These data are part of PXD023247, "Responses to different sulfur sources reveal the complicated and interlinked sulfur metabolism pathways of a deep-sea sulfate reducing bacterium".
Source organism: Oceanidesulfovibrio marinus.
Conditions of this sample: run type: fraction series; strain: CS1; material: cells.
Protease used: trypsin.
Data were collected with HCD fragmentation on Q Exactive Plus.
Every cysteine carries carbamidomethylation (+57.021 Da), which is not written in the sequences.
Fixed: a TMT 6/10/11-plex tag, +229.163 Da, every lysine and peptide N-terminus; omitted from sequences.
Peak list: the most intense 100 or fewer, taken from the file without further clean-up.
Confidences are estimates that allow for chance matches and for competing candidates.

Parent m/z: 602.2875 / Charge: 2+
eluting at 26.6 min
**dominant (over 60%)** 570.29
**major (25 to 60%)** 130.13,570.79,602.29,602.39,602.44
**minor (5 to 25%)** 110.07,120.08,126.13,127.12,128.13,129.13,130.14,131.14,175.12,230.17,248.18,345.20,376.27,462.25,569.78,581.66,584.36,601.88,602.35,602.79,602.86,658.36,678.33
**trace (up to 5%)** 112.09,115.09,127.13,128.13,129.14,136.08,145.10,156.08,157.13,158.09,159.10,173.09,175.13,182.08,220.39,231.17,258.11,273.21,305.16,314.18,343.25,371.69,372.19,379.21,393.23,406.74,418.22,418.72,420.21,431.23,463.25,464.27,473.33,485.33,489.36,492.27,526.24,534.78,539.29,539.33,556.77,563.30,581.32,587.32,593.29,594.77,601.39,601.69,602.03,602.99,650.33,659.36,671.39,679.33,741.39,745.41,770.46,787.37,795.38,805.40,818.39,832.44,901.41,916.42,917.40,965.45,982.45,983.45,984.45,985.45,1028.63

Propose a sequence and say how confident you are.
DFADM[Oxidation]GFR, probability 0.99

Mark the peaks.
112.09 Imm-R-17; 120.08 Imm-F; 126.13 tag reporter; 127.12 tag reporter; 127.13 tag reporter; 128.13 tag reporter; 128.13 tag reporter; 129.13 tag reporter; 129.14 tag reporter; 130.13 tag reporter; 130.14 tag reporter; 131.14 tag reporter; 158.09 y1-17; 175.12 y1; 230.17 tag ion; 231.17 tag ion M+1; 305.16 y2-17; 345.20 b1; 379.21 y3; 462.25 y4-64; 463.25 y4-64 M+1; 464.27 a2; 492.27 b2; 526.24 y4; 563.30 b3; 570.29 p-64^2+; 570.79 p-64^2+ M+1; 593.29 p-18^2+; 602.29 p^2+; 650.33 a4; 678.33 b4; 679.33 b4 M+1; 795.38 y7-64; 818.39 b6-64

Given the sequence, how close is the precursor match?
Error +1.0 ppm vs. calculated m/z 602.2869.